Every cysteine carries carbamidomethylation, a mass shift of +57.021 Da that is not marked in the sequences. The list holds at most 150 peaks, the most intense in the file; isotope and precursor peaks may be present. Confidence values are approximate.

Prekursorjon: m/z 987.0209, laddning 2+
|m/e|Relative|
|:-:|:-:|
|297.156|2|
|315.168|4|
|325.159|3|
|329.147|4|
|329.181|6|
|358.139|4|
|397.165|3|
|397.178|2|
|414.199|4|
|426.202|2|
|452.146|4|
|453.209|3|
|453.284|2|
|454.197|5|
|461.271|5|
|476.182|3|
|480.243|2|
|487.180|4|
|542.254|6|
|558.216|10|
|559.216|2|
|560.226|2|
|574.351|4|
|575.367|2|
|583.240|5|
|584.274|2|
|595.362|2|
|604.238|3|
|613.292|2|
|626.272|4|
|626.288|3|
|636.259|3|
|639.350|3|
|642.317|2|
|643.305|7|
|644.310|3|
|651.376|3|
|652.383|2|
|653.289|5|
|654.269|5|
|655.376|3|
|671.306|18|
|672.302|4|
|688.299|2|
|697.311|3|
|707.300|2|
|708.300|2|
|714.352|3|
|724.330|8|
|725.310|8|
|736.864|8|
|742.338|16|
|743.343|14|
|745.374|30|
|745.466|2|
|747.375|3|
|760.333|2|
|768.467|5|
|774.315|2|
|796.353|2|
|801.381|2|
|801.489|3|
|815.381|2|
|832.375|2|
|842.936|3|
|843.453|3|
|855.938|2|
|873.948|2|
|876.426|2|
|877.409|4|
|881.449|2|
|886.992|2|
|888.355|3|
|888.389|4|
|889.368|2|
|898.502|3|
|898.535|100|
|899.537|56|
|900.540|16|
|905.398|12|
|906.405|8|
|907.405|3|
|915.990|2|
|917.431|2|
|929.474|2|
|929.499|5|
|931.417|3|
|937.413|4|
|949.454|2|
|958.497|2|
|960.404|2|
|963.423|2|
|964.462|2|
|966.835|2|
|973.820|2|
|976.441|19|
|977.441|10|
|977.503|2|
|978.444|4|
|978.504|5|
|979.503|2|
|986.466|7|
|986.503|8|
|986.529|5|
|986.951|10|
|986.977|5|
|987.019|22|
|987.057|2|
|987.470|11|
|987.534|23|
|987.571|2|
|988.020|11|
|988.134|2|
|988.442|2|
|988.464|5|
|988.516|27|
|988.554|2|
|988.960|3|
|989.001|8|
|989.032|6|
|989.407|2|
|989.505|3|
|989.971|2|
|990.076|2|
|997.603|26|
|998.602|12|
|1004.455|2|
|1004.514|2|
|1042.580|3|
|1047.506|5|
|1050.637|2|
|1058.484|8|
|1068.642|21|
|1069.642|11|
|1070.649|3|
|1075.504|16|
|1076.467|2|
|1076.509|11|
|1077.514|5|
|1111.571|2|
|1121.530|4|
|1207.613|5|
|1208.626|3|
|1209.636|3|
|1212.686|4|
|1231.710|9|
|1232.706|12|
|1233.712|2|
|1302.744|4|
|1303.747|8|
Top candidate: AEQNDLAYAVPGGLIGVGTK - 0.99
Modified residues: none | Chemical formula: C87H141N23O29 | Theoretical neutral mass: 1972.0266 Da | Precursor mass error: +0.4 ppm | Measured neutral mass: 1972.027 Da | Termini: one end was not made by the enzyme
Fragment matches:
internal GVGT 315.168
b3 329.147
internal QND 358.139
internal NDLA 414.199
y5 461.271
internal EQND 487.180
b5 558.216
b5 M+1 559.216
y6 574.351
a6 643.305
a6 M+1 644.310
b6-H2O 653.289
b6-NH3 654.269
b6 671.306
b7-H2O 724.330
b7-NH3 725.310
b7 742.338
b7 M+1 743.343
y9 801.489
a8 877.409
y18 2+ 886.992
b8-NH3 888.389
y10 898.535
y10 M+1 899.537
y10 M+2 900.540
b8 905.398
b8 M+1 906.405
b8 M+2 907.405
b9 976.441
b9 M+1 977.441
b9 M+2 978.444
prec-NH3 2+ 978.504
prec 2+ 987.019
y11 997.603
y11 M+1 998.602
a10 1047.506
y12-H2O 1050.637
b10-NH3 1058.484
y12 1068.642
y12 M+1 1069.642
y12 M+2 1070.649
b10 1075.504
b10 M+1 1076.509
b10 M+2 1077.514
y13 1231.710
y13 M+1 1232.706
y13 M+2 1233.712
y14 1302.744

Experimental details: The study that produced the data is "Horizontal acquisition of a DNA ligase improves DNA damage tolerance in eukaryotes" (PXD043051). Sample organism: Adineta vaga. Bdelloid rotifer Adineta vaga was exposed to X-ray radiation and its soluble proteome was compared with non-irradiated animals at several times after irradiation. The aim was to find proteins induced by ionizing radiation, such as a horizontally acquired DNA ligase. Sample details: material: whole animal soluble protein extract. The enzyme used for digestion was trypsin. What were the spectra measured on? timsTOF Pro.